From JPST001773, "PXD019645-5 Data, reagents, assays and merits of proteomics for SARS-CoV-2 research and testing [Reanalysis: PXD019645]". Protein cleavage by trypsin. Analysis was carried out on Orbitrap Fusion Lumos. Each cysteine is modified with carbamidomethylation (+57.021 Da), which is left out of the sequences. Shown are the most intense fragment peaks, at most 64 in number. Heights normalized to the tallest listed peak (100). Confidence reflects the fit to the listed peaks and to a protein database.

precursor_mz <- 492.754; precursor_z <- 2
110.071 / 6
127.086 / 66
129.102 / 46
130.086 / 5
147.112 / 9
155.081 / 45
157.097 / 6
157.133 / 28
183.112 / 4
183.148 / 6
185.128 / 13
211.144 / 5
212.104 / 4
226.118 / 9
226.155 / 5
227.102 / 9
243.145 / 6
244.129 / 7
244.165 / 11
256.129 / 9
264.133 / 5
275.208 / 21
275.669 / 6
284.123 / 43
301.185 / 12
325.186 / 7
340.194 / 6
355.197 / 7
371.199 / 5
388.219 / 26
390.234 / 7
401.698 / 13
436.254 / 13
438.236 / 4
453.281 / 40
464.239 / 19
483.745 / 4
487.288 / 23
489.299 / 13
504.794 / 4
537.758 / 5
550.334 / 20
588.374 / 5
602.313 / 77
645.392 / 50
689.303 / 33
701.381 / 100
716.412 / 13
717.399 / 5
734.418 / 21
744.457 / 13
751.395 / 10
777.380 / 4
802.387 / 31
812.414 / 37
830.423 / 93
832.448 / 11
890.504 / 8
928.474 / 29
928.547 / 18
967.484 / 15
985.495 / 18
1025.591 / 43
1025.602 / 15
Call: GPEVDVSGPK
Confidence: confident
Could also be: none close
Calculated monoisotopic mass: 983.4924 Da; Explained intensity: 52%; Bonds covered: 9 of 9; Order not fixed by the main ion series: none
Marked peaks:
110.071 / 6 unknown
127.086 / 66 a2
129.102 / 46 y1-H2O
130.086 / 5 y1-NH3
147.112 / 9 y1
155.081 / 45 b2
157.097 / 6 unknown
157.133 / 28 unknown
183.112 / 4 unknown
183.148 / 6 unknown
185.128 / 13 unknown
211.144 / 5 unknown
212.104 / 4 unknown
226.118 / 9 int. VSG-H2O
226.155 / 5 y2-H2O
227.102 / 9 int. PE
243.145 / 6 unknown
244.129 / 7 int. VSG
244.165 / 11 y2
256.129 / 9 a3
264.133 / 5 unknown
275.208 / 21 unknown
275.669 / 6 unknown
284.123 / 43 b3
301.185 / 12 y3
325.186 / 7 unknown
340.194 / 6 unknown
355.197 / 7 unknown
371.199 / 5 unknown
388.219 / 26 y4
390.234 / 7 unknown
401.698 / 13 unknown
436.254 / 13 unknown
438.236 / 4 unknown
453.281 / 40 unknown
464.239 / 19 y9^2+
483.745 / 4 parent-H2O^2+
487.288 / 23 y5
489.299 / 13 unknown
504.794 / 4 unknown
537.758 / 5 unknown
550.334 / 20 unknown
588.374 / 5 unknown
602.313 / 77 y6
645.392 / 50 unknown
689.303 / 33 unknown
701.381 / 100 y7
716.412 / 13 unknown
717.399 / 5 unknown
734.418 / 21 unknown
744.457 / 13 unknown
751.395 / 10 unknown
777.380 / 4 unknown
802.387 / 31 unknown
812.414 / 37 y8-H2O
830.423 / 93 y8
832.448 / 11 unknown
890.504 / 8 unknown
928.474 / 29 unknown
928.547 / 18 unknown
967.484 / 15 unknown
985.495 / 18 unknown
1025.591 / 43 unknown
1025.602 / 15 unknown